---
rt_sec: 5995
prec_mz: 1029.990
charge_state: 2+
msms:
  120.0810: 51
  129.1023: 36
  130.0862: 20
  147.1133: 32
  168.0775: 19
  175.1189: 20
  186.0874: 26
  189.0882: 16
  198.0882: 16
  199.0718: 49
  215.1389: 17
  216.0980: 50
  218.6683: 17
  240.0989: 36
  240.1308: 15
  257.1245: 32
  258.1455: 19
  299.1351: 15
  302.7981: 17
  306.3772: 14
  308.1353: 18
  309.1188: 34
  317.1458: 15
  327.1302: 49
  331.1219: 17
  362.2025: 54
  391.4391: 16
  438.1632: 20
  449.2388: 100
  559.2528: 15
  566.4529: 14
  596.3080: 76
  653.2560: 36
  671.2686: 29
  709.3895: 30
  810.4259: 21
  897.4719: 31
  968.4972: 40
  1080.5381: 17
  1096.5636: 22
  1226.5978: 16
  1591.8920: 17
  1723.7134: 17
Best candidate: QGASENTFQQASTLFSSQK [firm]
Theoretical neutral mass: 2057.9654 Da
Share of listed intensity explained: 67%
Bond coverage: 11 of 18
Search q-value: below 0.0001
Species: Proteus mirabilis
Order not fixed by the main ion series: Q1-G2, S4-Q9, S17-Q18
Matched peaks:
mz,ion
147.1133,y1 +K
362.2025,y3 +SQ
449.2388,y4 +S
596.3080,y5 +F
709.3895,y6 +L
810.4259,y7 +T
897.4719,y8 +S
968.4972,y9 +A
1096.5636,y10 +Q
186.0874,b2 +QG
257.1245,b3 +A
129.1023,y1-H2O
130.0862,y1-NH3
258.1455,y2-NH3
168.0775,b2-H2O
240.0989,b3-NH3
327.1302,b4-NH3
671.2686,b7-NH3
189.0882,int ST
198.0882,int NT-H2O
215.1389,int TL
216.0980,int NT
120.0810,immonium F

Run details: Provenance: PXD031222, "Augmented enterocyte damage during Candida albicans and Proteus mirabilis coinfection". Species in the dataset: Candida albicans and Proteus mirabilis HI4320. Recorded for this sample: strain: HI4320; medium: KBM cell culture medium; treatment: none (unconditioned medium); time: 5 h. The proteins underwent trypsin digestion. Measurements were performed with Q Exactive HF as the instrument.